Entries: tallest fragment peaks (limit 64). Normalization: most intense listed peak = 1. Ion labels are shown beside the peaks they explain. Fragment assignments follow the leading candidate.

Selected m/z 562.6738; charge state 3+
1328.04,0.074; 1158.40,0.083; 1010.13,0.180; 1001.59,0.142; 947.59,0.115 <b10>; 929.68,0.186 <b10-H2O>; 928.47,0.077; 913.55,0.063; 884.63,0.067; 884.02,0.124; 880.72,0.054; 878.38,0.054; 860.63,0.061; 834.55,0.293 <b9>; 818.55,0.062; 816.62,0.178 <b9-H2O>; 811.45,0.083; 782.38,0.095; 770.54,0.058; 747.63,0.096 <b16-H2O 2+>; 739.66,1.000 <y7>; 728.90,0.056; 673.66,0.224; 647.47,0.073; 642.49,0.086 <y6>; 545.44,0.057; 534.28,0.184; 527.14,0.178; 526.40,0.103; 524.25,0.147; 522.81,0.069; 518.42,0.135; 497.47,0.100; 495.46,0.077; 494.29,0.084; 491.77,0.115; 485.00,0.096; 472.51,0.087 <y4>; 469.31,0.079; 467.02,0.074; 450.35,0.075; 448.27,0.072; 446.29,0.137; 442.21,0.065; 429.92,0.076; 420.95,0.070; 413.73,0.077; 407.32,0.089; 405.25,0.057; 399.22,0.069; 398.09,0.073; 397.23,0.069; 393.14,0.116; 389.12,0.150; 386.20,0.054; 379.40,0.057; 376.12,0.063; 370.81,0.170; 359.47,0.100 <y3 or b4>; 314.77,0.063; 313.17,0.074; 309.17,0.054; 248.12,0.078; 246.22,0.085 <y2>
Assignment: STIGFASGILPGLLLAR (90%)
PTMs: none
Mass error: +7.1 ppm
Backbone bonds with an ion: 5 of 16
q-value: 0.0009
Precursor neutral mass: 1685.000 Da

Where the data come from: The analysed material came from Leishmania donovani. The digest was prepared with trypsin. The mass spectrometer used for acquisition was LTQ Orbitrap Velos. The fragment scans are low resolution (about ±0.5 m/z).